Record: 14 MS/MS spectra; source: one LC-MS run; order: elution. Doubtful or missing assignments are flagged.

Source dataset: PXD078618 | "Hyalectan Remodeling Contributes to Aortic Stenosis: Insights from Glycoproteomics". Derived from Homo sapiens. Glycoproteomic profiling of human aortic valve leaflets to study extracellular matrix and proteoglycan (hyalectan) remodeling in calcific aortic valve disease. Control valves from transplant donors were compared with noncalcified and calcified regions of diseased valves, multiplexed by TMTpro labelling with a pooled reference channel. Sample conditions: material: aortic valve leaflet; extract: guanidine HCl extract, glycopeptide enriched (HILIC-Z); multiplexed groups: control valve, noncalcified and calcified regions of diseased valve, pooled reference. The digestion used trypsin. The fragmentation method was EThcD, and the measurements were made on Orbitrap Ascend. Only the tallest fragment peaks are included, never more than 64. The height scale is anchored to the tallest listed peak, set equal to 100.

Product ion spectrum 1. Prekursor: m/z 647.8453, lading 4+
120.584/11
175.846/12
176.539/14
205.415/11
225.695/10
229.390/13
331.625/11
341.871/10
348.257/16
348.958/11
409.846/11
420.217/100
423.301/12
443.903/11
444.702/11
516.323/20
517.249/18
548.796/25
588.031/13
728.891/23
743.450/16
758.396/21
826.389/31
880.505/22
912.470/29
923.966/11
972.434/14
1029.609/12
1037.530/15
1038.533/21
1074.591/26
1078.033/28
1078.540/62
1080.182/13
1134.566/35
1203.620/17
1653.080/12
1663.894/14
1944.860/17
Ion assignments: 516.323 (c(2)), 743.450 (c(5)), 758.396 (z(11)^2), 880.505 (c(6)), 912.470 (c(15)^2), 923.966 (z(14)^2), 1037.530 (z(17)^2), 1074.591 (c(8)), 1078.033 (c(18)^2), 1078.540 (c(18)^2+i), 1203.620 (c(9))
Interpretation: (tmtpro)-GHGLGHGHEQQHGLGHGHK(tmtpro)
Estimated confidence: 90%
Alternative assignments: none close
Formula: C99[13C]14H172N36[15N]4O30
Calculated mass: 2587.3514 Da
Explained intensity: 34%
Bond coverage: 7 of 18

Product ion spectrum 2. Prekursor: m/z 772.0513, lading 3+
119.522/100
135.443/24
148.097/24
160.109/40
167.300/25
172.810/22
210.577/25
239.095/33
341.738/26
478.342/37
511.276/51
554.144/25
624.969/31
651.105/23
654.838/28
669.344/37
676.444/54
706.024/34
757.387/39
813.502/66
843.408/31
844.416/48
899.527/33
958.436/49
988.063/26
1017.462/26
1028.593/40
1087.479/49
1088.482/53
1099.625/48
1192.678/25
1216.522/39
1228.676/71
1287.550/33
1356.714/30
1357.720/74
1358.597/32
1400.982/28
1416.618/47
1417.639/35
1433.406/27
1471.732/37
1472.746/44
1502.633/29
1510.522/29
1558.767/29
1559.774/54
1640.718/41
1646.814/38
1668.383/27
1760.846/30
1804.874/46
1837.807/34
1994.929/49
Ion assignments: 478.342 (c(1)), 511.276 (z(5)), 669.344 (z(7)), 676.444 (c(3)), 757.387 (z(8)+H), 813.502 (c(4)), 843.408 (z(9)), 844.416 (z(9)+H), 899.527 (c(5)-H), 958.436 (z(10)), 1028.593 (c(7)), 1087.479 (z(11)), 1088.482 (z(11)+H), 1099.625 (c(8)), 1216.522 (z(12)), 1228.676 (c(9)), 1287.550 (z(13)), 1356.714 (c(10)-H), 1357.720 (c(10)), 1358.597 (z(14)), 1416.618 (z(15)+H), 1471.732 (c(11)-H), 1472.746 (c(11)), 1558.767 (c(12)-H), 1559.774 (c(12)), 1640.718 (z(17)+H), 1646.814 (c(13)), 1804.874 (c(15)), 1837.807 (z(19))
Interpretation: (tmtpro)-RTPHSGAAEEDSSASAPPSR
Estimated confidence: 99%
Alternative assignments: none close
Formula: C88[13C]7H153N29[15N]2O36
Calculated mass: 2313.1270 Da
Explained intensity: 62%
Bond coverage: 12 of 19

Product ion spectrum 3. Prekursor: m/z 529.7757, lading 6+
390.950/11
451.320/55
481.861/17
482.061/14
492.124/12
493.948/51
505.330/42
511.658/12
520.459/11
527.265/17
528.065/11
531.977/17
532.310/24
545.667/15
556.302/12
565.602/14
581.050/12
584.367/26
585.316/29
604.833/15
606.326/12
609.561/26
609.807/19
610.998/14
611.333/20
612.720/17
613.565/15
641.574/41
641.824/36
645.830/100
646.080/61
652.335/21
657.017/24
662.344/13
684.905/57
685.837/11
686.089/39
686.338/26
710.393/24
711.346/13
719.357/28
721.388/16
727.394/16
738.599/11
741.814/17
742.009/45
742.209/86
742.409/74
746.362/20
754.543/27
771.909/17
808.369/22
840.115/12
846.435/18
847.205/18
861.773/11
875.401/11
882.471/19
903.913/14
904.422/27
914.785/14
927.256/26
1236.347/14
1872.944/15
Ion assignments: 451.320 (y(1)), 493.948 (b(7)^3), 531.977 (c(8)^3), 532.310 (c(8)^3+i), 565.602 (y(11)^3), 584.367 (c(4)^2), 585.316 (c(9)^3), 657.017 (c(11)^3), 684.905 (c(6)^2), 711.346 (z(9)^2), 719.357 (y(9)^2), 754.543 (c(1)), 903.913 (z(12)^2), 904.422 (z(12)^2+i)
Interpretation: (tmtpro)-K(tmtpro)RPC(cam)NSQPC(cam)SQRPDDQC(cam)K(tmtpro)
Estimated confidence: 90%
Alternative assignments: none close
Formula: C111[13C]21H220N36[15N]6O41S3
Calculated mass: 3172.6110 Da
Explained intensity: 26%
Bond coverage: 8 of 17

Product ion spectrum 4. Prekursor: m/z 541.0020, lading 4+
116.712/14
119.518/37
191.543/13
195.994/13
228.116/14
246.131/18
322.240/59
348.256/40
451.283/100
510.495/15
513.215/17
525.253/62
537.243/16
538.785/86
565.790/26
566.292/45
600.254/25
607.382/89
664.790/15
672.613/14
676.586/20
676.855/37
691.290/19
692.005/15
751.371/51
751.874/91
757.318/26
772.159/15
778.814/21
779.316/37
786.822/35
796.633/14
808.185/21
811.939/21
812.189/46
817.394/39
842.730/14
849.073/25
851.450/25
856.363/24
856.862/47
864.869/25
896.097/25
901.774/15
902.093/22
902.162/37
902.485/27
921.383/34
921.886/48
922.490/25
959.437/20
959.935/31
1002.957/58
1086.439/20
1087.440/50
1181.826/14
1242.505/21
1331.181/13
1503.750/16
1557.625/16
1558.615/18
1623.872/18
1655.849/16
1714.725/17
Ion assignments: 246.131 (z(2)), 451.283 (c(1)), 538.785 (c(7)^2), 565.790 (b(8)^2), 600.254 (y(10)^2), 607.382 (c(2)), 751.371 (c(11)^2), 751.874 (c(11)^2+i), 817.394 (b(4)-NH3), 851.450 (c(4)), 856.363 (z(15)^2), 856.862 (z(15)^2+i), 922.490 (c(5)), 1086.439 (z(9)), 1087.440 (z(9)+H)
Interpretation: (tmtpro)-ERDEAGPAPPC(cam)M(ox)MHSR
Estimated confidence: 50%
Alternative assignments: (tmtpro)-ERDEAGPAPPC(cam)MM(ox)HSR (confidence 45%)
Localization is not certain.

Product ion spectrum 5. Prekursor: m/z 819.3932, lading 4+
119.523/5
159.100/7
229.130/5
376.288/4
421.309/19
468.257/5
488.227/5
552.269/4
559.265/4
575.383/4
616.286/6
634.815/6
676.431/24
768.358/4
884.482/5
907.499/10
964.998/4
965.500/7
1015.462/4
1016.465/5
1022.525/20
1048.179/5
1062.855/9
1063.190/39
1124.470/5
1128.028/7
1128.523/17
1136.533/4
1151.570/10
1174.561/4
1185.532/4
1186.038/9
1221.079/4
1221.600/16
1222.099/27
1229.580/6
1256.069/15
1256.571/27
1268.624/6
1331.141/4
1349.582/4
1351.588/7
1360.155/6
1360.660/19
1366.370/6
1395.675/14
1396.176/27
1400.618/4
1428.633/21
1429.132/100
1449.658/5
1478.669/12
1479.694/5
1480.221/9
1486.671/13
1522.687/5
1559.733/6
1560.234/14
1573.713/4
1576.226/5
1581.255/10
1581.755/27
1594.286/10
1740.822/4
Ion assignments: 159.100 (z(1)), 376.288 (a(1)), 421.309 (c(1)), 488.227 (z(4)+H), 559.265 (z(5)+H), 575.383 (c(3)), 616.286 (z(6)+H), 676.431 (c(4)), 768.358 (y(7)), 884.482 (c(11)^2), 907.499 (c(6)), 1022.525 (c(7)), 1124.470 (z(10)+H), 1151.570 (c(8)), 1331.141 (c(18)^2), 1349.582 (z(12)+H)
Interpretation: (tmtpro)-VGPTC(cam)ADEK(tmtpro)SPC(cam)QPNPC(cam)HGAAPC(cam)R
Estimated confidence: 90%
Alternative assignments: none close
Formula: C122[13C]14H218N38[15N]4O43S4
Calculated mass: 3273.5397 Da
Explained intensity: 19%
Bond coverage: 10 of 23

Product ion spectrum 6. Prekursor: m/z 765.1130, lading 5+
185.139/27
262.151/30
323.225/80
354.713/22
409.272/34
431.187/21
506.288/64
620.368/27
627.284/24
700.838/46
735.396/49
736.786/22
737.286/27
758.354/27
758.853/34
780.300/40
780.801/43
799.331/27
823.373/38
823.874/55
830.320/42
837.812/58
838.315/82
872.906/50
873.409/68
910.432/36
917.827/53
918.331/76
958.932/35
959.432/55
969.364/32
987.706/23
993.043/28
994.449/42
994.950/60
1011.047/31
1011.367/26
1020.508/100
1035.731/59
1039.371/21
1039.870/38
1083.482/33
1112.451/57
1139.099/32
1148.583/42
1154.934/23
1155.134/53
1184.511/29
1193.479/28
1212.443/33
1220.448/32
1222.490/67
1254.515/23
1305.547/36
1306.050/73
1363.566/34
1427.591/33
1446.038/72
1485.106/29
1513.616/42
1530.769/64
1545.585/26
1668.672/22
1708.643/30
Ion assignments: 262.151 (y(2)), 409.272 (c(1)), 506.288 (b(2)), 620.368 (c(3)), 627.284 (z(5)+H), 700.838 (c(10)^2), 735.396 (c(4)), 736.786 (y(13)^2), 737.286 (y(13)^2+i), 758.354 (c(11)^2), 758.853 (c(11)^2+i), 780.300 (y(14)^2), 780.801 (y(14)^2+i), 799.331 (z(7)+H), 823.373 (b(12)^2), 823.874 (b(12)^2+i), 837.812 (y(15)^2), 838.315 (y(15)^2+i), 872.906 (b(13)^2), 873.409 (b(13)^2+i), 917.827 (y(16)^2), 918.331 (y(16)^2+i), 958.932 (b(15)^2), 959.432 (b(15)^2+i), 969.364 (y(9)-NH3), 994.449 (b(16)^2), 994.950 (b(16)^2+i), 1039.371 (y(19)^2), 1039.870 (y(19)^2+i), 1148.583 (c(8)), 1212.443 (y(11)-NH3), 1305.547 (c(21)^2), 1306.050 (c(21)^2+i)
Interpretation: (tmtpro)-SNPDQADVDHDFVGDAC(cam)DSDQDQDGDGHQDSR
Estimated confidence: 99%
Alternative assignments: none close
Formula: C144[13C]7H222N46[15N]2O67S
Calculated mass: 3820.5336 Da
Explained intensity: 54%
Bond coverage: 16 of 31

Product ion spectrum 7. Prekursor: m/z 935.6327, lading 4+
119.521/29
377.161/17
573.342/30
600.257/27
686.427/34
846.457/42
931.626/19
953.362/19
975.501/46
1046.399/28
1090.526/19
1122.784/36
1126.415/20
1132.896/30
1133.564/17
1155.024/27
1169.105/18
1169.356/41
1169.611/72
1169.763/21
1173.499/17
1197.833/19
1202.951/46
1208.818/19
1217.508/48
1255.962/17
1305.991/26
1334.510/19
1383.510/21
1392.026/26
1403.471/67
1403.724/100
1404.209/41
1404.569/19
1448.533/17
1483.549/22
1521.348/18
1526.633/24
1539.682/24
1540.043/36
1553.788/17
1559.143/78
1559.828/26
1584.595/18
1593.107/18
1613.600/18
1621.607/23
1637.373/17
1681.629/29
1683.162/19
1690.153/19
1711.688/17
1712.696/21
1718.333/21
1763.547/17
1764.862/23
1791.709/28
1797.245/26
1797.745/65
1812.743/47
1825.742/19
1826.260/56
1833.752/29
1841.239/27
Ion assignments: 377.161 (z(3)+H), 573.342 (c(3)), 686.427 (c(4)), 846.457 (c(5)), 953.362 (y(17)^2), 975.501 (c(6)), 1046.399 (y(19)^2), 1090.526 (c(7)), 1126.415 (y(20)^2), 1255.962 (y(22)^2), 1383.510 (z(25)^2), 1404.569 (c(23)^2), 1584.595 (z(28)^2), 1681.629 (z(30)^2), 1711.688 (c(29)^2), 1791.709 (c(30)^2)
Interpretation: (tmtpro)-GHGLC(cam)EDGVC(cam)VC(cam)DAGYSGEDC(cam)STRSC(cam)PGGC(cam)R
Estimated confidence: 90%
Alternative assignments: none close
Formula: C138[13C]7H228N46[15N]2O56S6
Calculated mass: 3738.4969 Da
Explained intensity: 21%
Bond coverage: 13 of 30

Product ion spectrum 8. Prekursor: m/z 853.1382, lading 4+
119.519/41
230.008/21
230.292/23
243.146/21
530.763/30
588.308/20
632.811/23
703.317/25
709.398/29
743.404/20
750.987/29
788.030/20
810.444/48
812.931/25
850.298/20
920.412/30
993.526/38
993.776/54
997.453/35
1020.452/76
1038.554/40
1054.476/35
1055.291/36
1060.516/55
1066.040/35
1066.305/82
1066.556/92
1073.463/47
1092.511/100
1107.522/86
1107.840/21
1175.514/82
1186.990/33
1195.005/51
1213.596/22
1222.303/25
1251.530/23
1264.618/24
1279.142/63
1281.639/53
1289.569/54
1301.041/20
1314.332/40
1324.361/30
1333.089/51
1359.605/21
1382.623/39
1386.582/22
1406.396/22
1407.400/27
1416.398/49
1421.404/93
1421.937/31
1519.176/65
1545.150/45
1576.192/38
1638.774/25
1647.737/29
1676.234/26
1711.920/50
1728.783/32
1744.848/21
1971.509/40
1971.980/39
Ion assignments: 243.146 (y(4)-H2O^2), 530.763 (y(9)^2), 709.398 (c(3)), 810.444 (c(4)), 920.412 (y(16)-NH3^2), 997.453 (c(14)^2), 1038.554 (c(6)), 1054.476 (c(15)^2), 1060.516 (y(9)), 1073.463 (y(18)^2), 1175.514 (b(17)^2), 1186.990 (z(20)^2), 1195.005 (y(20)^2), 1264.618 (b(8)), 1281.639 (c(8)), 1289.569 (c(19)^2), 1301.041 (z(22)^2), 1333.089 (c(20)^2), 1382.623 (c(21)^2), 1519.176 (c(23)^2), 1576.192 (c(24)^2), 1728.783 (c(12))
Interpretation: (tmtpro)-QVC(cam)TDINEC(cam)ETGQHNC(cam)VPNSVC(cam)INTR
Estimated confidence: 99%
Alternative assignments: none close
Formula: C129[13C]7H222N42[15N]2O50S4
Calculated mass: 3408.5240 Da
Explained intensity: 36%
Bond coverage: 13 of 25

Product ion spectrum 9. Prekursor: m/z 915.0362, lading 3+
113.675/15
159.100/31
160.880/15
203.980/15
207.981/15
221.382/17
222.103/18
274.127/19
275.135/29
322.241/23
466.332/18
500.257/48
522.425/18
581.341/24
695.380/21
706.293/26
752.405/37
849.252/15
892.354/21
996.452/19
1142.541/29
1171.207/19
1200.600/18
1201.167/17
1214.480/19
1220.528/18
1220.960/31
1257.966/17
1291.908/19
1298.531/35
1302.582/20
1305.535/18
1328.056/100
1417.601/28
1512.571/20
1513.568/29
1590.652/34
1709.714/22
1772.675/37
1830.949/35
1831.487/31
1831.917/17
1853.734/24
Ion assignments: 159.100 (z(1)), 274.127 (z(2)), 275.135 (z(2)+H), 581.341 (c(2)), 695.380 (c(3)), 706.293 (z(5)+H), 752.405 (c(4)), 892.354 (z(7)+H), 1142.541 (c(7)), 1302.582 (c(8)), 1417.601 (c(9)), 1853.734 (c(13))
Interpretation: (tmtpro)-C(cam)VNGMC(cam)VC(cam)DDGYTGEDC(cam)RDR
Estimated confidence: 90%
Alternative assignments: none close
Formula: C99[13C]7H168N32[15N]2O41S5
Calculated mass: 2742.0885 Da
Explained intensity: 29%
Bond coverage: 9 of 19

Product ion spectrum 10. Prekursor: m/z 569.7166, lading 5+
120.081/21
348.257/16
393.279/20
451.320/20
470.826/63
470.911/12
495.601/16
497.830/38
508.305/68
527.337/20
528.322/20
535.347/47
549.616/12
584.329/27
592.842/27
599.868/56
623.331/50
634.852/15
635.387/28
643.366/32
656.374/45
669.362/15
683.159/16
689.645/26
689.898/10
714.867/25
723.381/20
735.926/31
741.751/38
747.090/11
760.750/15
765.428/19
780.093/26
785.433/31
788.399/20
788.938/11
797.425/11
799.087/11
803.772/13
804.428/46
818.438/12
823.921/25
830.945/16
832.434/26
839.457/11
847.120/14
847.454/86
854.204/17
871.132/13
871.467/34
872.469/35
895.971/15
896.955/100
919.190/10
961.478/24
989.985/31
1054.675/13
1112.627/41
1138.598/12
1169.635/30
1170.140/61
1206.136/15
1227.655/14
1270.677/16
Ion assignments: 120.081 (Imm-F), 348.257 (a(1)), 393.279 (c(1)), 451.320 (y(1)), 470.826 (y(3)^2), 508.305 (c(2)), 527.337 (z(4)^2), 528.322 (c(4)^2), 535.347 (y(4)^2), 584.329 (b(5)^2), 592.842 (c(5)^2), 599.868 (y(5)^2), 623.331 (c(3)), 634.852 (b(6)^2), 635.387 (y(6)^2), 643.366 (c(6)^2), 714.867 (b(7)^2), 723.381 (c(7)^2), 741.751 (z(11)^3), 747.090 (y(11)^3), 780.093 (z(12)^3), 785.433 (y(12)^3), 788.399 (b(8)^2), 788.938 (y(8)^2), 804.428 (c(13)^3), 818.438 (z(13)^3), 823.921 (b(9)^2), 830.945 (y(9)-NH3^2), 832.434 (c(9)^2), 839.457 (y(9)^2), 895.971 (z(10)^2), 896.955 (c(10)^2), 961.478 (c(11)^2), 989.985 (c(12)^2), 1054.675 (z(4)+H), 1169.635 (z(12)^2), 1170.140 (z(12)^2+i), 1206.136 (c(13)^2)
Interpretation: (tmtpro)-ADDK(tmtpro)ETC(cam)FAEEGK(tmtpro)K(tmtpro)
Estimated confidence: 99%
Alternative assignments: none close
Formula: C99[13C]28H206N22[15N]8O39S
Calculated mass: 2843.5481 Da
Explained intensity: 66%
Bond coverage: 13 of 13

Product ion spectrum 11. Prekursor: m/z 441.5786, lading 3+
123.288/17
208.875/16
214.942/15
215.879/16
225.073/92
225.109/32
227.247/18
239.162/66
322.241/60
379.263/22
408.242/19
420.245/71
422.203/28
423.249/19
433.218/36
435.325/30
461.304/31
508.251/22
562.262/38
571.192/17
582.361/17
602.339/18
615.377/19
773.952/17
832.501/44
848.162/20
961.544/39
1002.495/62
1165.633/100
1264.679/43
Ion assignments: 408.242 (b(4)^2), 420.245 (precursor-CH4SO^3), 435.325 (c(1)), 508.251 (y(4)), 582.361 (c(2)), 832.501 (c(4)), 961.544 (c(5)), 1165.633 (c(7))
Interpretation: (tmtpro)-LM(ox)HLEFGR
Estimated confidence: 98%
Alternative assignments: none close
Formula: C53[13C]7H96N14[15N]2O15S
Calculated mass: 1321.7137 Da
Explained intensity: 33%
Bond coverage: 5 of 7

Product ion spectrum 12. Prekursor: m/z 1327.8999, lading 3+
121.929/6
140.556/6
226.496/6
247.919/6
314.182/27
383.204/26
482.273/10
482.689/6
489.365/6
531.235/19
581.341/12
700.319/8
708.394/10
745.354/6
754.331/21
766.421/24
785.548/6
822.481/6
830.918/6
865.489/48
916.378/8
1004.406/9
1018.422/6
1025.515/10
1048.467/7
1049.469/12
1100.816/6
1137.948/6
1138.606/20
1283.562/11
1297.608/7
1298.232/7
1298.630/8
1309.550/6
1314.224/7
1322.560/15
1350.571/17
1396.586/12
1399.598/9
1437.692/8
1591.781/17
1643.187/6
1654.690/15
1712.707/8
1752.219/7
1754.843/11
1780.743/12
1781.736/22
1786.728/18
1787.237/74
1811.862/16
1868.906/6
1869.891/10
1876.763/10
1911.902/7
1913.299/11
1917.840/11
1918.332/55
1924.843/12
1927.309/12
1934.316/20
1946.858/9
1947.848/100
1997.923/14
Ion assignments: 314.182 (z(3)+H), 482.273 (c(1)), 531.235 (z(5)+H), 581.341 (c(2)), 700.319 (y(7)), 708.394 (c(3)-H), 766.421 (c(4)), 865.489 (c(5)), 916.378 (z(9)+H), 1018.422 (y(10)), 1025.515 (c(6)), 1048.467 (b(16)^2), 1138.606 (c(7)), 1283.562 (y(13)), 1298.630 (c(8)), 1396.586 (z(14)), 1591.781 (c(11)), 1654.690 (z(16)+H), 1754.843 (c(12)), 1811.862 (c(13)), 1868.906 (c(14)), 1997.923 (c(15))
Interpretation: (tmtpro)-C(cam)VQGVC(cam)LC(cam)HVGYGGEDC(cam)GQEEPPASAC(cam)PGGC(cam)GPR
Estimated confidence: 99%
Alternative assignments: none close
Formula: C154[13C]7H250N48[15N]2O56S6
Calculated mass: 3980.6752 Da
Explained intensity: 34%
Bond coverage: 17 of 33

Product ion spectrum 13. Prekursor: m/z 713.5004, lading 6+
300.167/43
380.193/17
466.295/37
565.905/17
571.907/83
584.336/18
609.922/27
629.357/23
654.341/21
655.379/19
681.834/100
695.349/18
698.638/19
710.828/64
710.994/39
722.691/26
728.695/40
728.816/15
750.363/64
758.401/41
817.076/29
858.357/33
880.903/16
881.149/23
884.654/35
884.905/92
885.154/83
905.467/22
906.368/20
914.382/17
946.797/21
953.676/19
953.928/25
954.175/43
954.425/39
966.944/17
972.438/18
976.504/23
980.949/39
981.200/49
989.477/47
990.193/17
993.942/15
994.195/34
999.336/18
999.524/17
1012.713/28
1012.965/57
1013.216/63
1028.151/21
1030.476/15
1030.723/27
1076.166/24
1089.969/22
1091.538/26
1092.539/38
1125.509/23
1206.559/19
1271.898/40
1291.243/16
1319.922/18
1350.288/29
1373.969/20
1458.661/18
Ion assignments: 300.167 (y(6)^2), 380.193 (int. PPAN), 466.295 (c(2)), 571.907 (y(16)^3), 584.336 (a(3)), 609.922 (y(17)^3), 629.357 (c(3)), 654.341 (z(7)), 681.834 (c(9)^2), 728.695 (b(16)^3), 728.816 (y(14)^2), 750.363 (c(10)^2), 758.401 (c(4)), 817.076 (b(19)^3), 880.903 (c(12)^2), 905.467 (c(5)), 906.368 (z(17)^2), 914.382 (y(17)^2), 972.438 (z(27)^3), 976.504 (c(6)), 989.477 (c(23)^3), 1091.538 (c(7)), 1092.539 (b(16)^2), 1206.559 (c(8))
Interpretation: (tmtpro)-SGYEFADDRHTC(cam)ILITPPANPC(cam)EDGSHTC(cam)APAGQAR
Estimated confidence: 90%
Alternative assignments: none close
Formula: C173[13C]7H276N52[15N]2O61S3
Calculated mass: 4274.9493 Da
Explained intensity: 39%
Bond coverage: 17 of 35

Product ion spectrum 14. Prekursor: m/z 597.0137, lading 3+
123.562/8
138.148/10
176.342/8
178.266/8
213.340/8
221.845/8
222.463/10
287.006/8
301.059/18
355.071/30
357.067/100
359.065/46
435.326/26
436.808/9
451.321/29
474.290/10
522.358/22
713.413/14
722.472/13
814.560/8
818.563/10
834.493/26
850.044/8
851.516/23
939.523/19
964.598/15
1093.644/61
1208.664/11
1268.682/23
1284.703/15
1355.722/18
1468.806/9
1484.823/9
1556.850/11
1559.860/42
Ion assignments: 435.326 (c(1)), 451.321 (y(1)), 522.358 (c(2)), 713.413 (y(3)), 722.472 (c(4)), 834.493 (b(5)), 851.516 (c(5)), 939.523 (z(5)), 964.598 (c(6)), 1093.644 (c(7)), 1208.664 (c(8)), 1268.682 (z(8)), 1284.703 (y(8)), 1355.722 (c(9))
Interpretation: (tmtpro)-ISTVELEDFK(tmtpro)
Estimated confidence: 99%
Alternative assignments: none close
Formula: C69[13C]14H135N13[15N]4O25
Calculated mass: 1788.0166 Da
Explained intensity: 46%
Bond coverage: 8 of 9